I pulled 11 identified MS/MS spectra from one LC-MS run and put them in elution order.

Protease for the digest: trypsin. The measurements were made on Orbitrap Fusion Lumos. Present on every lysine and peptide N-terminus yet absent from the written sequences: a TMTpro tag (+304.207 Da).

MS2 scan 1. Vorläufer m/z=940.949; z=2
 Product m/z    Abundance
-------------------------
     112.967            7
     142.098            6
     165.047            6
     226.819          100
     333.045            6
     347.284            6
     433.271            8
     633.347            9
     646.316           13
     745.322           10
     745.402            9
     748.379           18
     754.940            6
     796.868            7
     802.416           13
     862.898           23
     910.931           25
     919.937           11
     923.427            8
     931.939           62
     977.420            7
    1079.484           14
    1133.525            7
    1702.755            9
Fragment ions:
433.271,b1
633.347,b3
646.316,y6
748.379,b4
796.868,b11^2
802.416,y7
931.939,parent-H2O^2
1079.484,b7
1133.525,y10
Shortlist:
* QAEDESDREVEGGR, 90%
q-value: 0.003
Order not fixed by the main ion series: A2-E3, E5-D7, E9-E11, G12-R14

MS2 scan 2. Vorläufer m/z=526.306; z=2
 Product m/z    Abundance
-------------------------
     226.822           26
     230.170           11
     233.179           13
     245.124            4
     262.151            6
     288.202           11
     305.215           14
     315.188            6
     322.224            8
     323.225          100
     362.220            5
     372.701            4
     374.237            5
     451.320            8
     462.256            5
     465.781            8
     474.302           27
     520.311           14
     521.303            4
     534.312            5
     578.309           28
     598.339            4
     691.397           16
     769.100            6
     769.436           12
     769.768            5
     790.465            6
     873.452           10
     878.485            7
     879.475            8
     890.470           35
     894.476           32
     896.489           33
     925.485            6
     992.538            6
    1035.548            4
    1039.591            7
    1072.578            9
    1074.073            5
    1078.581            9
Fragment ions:
245.124,y2-NH3
262.151,y2
305.215,tag ion
474.302,y4
578.309,b3
691.397,b4
790.465,b5
Shortlist:
* ASDLVSR, 85%
* none of these, 15%
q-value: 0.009
Order not fixed by the main ion series: A1-D3, S6-R7

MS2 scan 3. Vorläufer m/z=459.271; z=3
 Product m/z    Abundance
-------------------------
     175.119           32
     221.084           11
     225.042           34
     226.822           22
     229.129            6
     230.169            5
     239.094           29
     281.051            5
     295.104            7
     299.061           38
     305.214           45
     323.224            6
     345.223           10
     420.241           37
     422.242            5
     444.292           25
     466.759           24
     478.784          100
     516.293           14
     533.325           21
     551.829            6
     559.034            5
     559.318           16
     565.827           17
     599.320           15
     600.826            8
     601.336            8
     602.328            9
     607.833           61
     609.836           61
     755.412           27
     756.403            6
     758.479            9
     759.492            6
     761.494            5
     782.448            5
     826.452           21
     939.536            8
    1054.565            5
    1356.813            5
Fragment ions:
175.119,y1
229.129,y2-NH3
305.214,tag ion
345.223,y3
420.241,b1
422.242,y8^2
444.292,y4
466.759,b6^2
478.784,y9^2
516.293,b7^2
533.325,b2
559.318,y5
565.827,b8^2
755.412,y7-NH3
826.452,y8-NH3
939.536,y9-NH3
Shortlist:
* DLAGRDVVAR, 99%
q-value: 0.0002
Order not fixed by the main ion series: A3-R5

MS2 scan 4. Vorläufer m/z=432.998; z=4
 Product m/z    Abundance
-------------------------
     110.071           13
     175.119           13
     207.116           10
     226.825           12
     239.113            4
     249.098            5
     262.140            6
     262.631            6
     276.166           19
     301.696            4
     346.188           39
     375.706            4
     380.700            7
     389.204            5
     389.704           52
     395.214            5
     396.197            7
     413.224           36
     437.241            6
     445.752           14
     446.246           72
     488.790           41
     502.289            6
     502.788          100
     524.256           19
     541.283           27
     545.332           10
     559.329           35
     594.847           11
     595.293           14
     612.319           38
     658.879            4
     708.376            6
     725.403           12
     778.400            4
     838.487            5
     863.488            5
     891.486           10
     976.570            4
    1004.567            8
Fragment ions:
110.071,Imm-H
175.119,y1
207.116,y3^2
239.113,internal HT
262.140,y4-H2O^2
262.631,y4-NH3^2
276.166,y2
346.188,b3^2
380.700,b4-H2O^2
389.704,b4^2
395.214,y3-H2O
396.197,y3-NH3
413.224,y3
437.241,b5-H2O^2
446.246,b5^2
502.788,b6^2
524.256,y4-NH3
541.283,y4
559.329,b7^2
594.847,b8^2
595.293,y5-NH3
612.319,y5
658.879,b9^2
708.376,y6-NH3
725.403,y6
778.400,b4
838.487,y7
863.488,a5
891.486,b5
976.570,a6
1004.567,b6
Shortlist:
* RDDSILLAQHTR, 99%
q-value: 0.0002
Order not fixed by the main ion series: R1-D3

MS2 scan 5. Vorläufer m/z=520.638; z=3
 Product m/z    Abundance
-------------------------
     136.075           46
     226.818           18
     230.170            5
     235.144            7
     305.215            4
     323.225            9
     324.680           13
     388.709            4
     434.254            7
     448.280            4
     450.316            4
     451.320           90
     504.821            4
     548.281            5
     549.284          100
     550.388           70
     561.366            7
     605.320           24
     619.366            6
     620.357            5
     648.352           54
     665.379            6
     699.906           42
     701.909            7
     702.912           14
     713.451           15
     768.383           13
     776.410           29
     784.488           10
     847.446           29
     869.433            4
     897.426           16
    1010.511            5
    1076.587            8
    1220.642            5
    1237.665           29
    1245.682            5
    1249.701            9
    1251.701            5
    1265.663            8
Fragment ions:
136.075,Imm-Y
305.215,tag ion
434.254,b1
451.320,y1
549.284,b2
550.388,y2
620.357,a3
648.352,b3
713.451,y3
776.410,b4
784.488,y4
847.446,b5
1010.511,b6
Shortlist:
* EDVQAYVK, 90%
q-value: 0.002
Order not fixed by the main ion series: none

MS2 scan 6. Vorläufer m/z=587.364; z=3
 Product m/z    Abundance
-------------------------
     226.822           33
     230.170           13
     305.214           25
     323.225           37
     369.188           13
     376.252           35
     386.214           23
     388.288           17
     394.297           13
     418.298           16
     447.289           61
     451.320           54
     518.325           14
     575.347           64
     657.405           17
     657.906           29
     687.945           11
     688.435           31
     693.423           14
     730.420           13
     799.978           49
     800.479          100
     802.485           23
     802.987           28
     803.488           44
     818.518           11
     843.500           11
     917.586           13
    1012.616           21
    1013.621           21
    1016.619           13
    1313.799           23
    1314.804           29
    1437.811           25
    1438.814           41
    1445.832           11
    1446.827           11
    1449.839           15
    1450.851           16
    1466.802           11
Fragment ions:
305.214,tag ion
369.188,y3-NH3
376.252,b1
386.214,y3
447.289,b2
657.405,y8^2
687.945,b7^2
730.420,b4
818.518,y4
843.500,b5
917.586,y5
1313.799,y8
1314.804,y8 iso1
Shortlist:
* AAPWLVKPNR, 99%
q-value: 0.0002
Order not fixed by the main ion series: P3-W4, P8-R10

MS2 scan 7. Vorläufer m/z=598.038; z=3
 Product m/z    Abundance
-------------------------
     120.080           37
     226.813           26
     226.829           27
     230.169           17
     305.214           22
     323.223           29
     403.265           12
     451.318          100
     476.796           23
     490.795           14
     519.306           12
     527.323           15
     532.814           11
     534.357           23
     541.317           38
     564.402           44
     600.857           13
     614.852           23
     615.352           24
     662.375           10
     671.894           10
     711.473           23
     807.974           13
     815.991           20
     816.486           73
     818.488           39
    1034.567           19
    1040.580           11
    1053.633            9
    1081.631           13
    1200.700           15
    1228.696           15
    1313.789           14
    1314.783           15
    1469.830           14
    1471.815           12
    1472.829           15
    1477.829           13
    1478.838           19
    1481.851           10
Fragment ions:
120.080,Imm-F
305.214,tag ion
451.318,y1
490.795,b6^2
541.317,b7^2
564.402,y2
614.852,b8^2
615.352,b8^2 iso1
711.473,y3
816.486,b5-NH3
1053.633,a7
1081.631,b7
1200.700,a8
1228.696,b8
Shortlist:
* RVTTAFTFIK, 90%
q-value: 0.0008
Order not fixed by the main ion series: R1-F6

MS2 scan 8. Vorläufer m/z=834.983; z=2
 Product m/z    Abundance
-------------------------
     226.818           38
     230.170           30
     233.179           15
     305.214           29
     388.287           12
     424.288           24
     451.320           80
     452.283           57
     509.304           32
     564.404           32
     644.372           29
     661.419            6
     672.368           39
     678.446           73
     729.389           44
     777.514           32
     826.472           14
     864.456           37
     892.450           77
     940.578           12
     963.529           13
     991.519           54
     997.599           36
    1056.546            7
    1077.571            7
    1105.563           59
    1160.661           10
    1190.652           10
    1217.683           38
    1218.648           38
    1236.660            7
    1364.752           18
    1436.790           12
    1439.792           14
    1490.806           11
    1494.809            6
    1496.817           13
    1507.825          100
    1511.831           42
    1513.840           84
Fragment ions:
305.214,tag ion
424.288,a1
451.320,y1
452.283,b1
509.304,b2
564.404,y2
644.372,a3
661.419,y3-NH3
672.368,b3
678.446,y3
729.389,b4
777.514,y4
826.472,parent-NH3^2
864.456,a5
892.450,b5
940.578,y5
963.529,a6
991.519,b6
997.599,y6
1077.571,a7
1105.563,b7
1160.661,y7
1190.652,a8
1217.683,y8
1218.648,b8
Shortlist:
* FGYGYVNLK, 99%
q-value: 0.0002
Order not fixed by the main ion series: none

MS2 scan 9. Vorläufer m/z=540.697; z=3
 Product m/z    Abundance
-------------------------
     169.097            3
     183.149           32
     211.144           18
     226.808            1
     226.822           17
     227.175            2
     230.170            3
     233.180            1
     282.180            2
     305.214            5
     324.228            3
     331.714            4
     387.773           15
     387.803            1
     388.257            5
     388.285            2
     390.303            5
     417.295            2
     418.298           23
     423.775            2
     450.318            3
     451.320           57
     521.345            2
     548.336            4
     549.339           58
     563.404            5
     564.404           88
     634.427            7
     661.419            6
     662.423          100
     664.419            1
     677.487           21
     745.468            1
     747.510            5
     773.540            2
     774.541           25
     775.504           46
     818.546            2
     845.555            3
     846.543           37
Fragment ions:
169.097,internal AP
183.149,internal PI-CO
211.144,internal PI
227.175,internal LL
282.180,internal LAP
305.214,tag ion
324.228,internal PII
387.773,y4^2
390.303,a1
418.298,b1
451.320,y1
521.345,a2
549.339,b2
564.404,y2
634.427,a3
662.423,b3
677.487,y3
747.510,a4
774.541,y4
775.504,b4
818.546,a5
846.543,b5
Shortlist:
* LMLLAPIIK, 99%
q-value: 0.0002
Order not fixed by the main ion series: none

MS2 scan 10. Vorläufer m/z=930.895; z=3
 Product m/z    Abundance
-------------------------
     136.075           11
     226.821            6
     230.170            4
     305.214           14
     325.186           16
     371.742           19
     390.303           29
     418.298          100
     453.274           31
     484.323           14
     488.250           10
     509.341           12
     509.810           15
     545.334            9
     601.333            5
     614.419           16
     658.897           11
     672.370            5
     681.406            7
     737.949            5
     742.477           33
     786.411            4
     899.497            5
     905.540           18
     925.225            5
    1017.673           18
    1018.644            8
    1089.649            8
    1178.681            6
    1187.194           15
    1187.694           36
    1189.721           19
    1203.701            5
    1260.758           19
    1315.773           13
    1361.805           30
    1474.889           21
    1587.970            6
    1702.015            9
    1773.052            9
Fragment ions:
136.075,Imm-Y
305.214,tag ion
325.186,internal PVQ
390.303,a1
418.298,b1
484.323,y4
488.250,internal PVQY
509.341,y6^2
601.333,internal PVQYL
614.419,b3
672.370,internal PVQYLA
681.406,y10^2
737.949,y11^2
742.477,b4
905.540,b5
925.225,parent-NH3^3
1017.673,y6
1178.681,y19-NH3^2
1187.194,y19^2
1187.694,y19^2 iso1
1189.721,y8
1203.701,b8
1260.758,y9
1361.805,y10
1474.889,y11
1587.970,y12
1702.015,y13
1773.052,y14
Shortlist:
* IPVQYLANLLTAGDTKPVLR, 99%
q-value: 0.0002
Order not fixed by the main ion series: P2-V3, G13-D14, T15-K16, P17-R20

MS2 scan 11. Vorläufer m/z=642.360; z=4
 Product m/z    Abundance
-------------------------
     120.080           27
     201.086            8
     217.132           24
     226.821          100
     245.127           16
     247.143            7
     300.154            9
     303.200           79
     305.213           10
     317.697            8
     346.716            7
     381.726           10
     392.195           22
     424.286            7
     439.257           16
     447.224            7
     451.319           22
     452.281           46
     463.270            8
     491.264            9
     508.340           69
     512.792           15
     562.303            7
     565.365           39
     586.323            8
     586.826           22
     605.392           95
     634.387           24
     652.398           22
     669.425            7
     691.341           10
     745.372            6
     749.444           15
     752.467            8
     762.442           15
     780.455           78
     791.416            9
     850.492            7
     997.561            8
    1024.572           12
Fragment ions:
120.080,Imm-F
201.086,internal AE
217.132,internal PF-CO
245.127,internal PF
247.143,internal FV
300.154,internal VAE
303.200,y3^2
305.213,tag ion
346.716,y4^2
392.195,internal PFF
424.286,a1
447.224,internal FVAE
451.319,y1
452.281,b1
491.264,internal PFFV
508.340,y2
562.303,internal PFFVA
565.365,b2
605.392,y3
634.387,b3-H2O
652.398,b3
691.341,internal PFFVAE
749.444,y5
762.442,b4-H2O
780.455,b4
850.492,y6
997.561,y7
1024.572,b6
Shortlist:
* FLSQPFFVAEVFTGSPGK, 99%
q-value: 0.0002
Order not fixed by the main ion series: P5-F6, F7-V11